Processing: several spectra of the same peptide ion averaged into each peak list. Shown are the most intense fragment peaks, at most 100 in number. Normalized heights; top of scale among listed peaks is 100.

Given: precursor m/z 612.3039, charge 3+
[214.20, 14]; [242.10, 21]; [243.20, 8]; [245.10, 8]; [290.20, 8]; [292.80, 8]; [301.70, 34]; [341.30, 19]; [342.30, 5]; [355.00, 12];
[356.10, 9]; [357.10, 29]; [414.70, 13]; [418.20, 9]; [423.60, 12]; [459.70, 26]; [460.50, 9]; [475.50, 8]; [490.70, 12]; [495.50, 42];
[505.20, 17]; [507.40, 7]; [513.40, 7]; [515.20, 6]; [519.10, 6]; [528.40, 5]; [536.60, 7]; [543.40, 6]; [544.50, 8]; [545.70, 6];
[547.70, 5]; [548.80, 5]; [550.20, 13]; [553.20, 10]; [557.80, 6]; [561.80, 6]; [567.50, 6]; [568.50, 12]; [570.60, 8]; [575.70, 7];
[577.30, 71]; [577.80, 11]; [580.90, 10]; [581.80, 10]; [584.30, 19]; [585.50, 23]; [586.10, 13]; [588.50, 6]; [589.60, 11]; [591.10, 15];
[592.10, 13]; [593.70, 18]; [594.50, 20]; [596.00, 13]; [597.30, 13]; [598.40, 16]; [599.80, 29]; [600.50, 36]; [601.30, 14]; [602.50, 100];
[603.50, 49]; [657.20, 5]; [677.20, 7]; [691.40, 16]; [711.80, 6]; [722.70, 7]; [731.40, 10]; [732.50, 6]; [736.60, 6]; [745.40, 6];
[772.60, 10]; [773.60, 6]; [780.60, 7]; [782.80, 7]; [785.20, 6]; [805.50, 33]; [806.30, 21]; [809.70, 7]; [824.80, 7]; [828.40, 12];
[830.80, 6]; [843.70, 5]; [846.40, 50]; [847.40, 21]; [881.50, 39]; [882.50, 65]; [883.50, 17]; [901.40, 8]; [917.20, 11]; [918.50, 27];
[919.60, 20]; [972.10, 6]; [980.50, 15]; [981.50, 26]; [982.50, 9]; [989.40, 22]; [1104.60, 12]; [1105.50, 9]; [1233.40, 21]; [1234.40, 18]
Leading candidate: IPAYFVNLADEPSQDR
Est. probability: 99%
Mods: none
Formula: C82H123N21O27
Calculated mass: 1833.8897 Da
Intensity explained: 35%
Bond coverage: 9 of 15
Species: Schizosaccharomyces pombe
Residues the ladder does not order: I1-V6, D15-R16
Fragment assignments: 290.20 (y2); 301.70 (y5++); 418.20 (y3); 459.70 (b8++ or y8++); 495.50 (b9++); 505.20 (y4); 553.20 (b10++); 584.30 (y5-H2O); 602.50 (y5); 603.50 (y5 isotope); 691.40 (b6); 731.40 (y6); 732.50 (y6 isotope); 805.50 (b7); 828.40 (y7-H2O); 846.40 (y7); 847.40 (y7 isotope); 918.50 (b8); 919.60 (b8 isotope); 989.40 (b9); 1104.60 (b10); 1105.50 (b10 isotope)

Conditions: The sample derives from Schizosaccharomyces pombe. Fragmentation mode: CID. Fragment masses are of low resolution, good to about 0.5 m/z.